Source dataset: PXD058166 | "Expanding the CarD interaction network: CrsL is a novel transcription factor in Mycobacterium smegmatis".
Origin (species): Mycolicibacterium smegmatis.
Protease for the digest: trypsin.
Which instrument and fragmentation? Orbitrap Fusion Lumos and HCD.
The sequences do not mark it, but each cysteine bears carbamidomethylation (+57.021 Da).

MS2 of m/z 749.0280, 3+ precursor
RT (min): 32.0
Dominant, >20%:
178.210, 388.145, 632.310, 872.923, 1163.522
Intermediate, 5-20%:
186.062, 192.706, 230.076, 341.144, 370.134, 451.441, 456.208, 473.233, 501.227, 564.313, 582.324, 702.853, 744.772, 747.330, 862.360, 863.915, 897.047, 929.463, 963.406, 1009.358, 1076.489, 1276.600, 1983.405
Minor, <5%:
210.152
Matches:
* SANDLPDGAKISITDDGSNQAR - probable, 90%
Theoretical neutral mass: 2244.0618 Da | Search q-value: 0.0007 | Protein: Lipoprotein (MSMEG_3058, A0QWT6) | Species: Mycolicibacterium smegmatis | Order not fixed by the main ion series: S1-D4, P6-A9, G17-R22
Fragment annotation:
  230.076 internal-ND
  341.144 internal-PDGA
  370.134 b4-H2O
  388.145 b4
  473.233 a5
  501.227 b5
  582.324 internal-PDGAKI
  632.310 y6
  702.853 y13^2+
  747.330 y7
  862.360 y8
  863.915 y17-H2O^2+
  872.923 y17^2+
  929.463 y18^2+
  963.406 y9
  1076.489 y10
  1163.522 y11
  1276.600 y12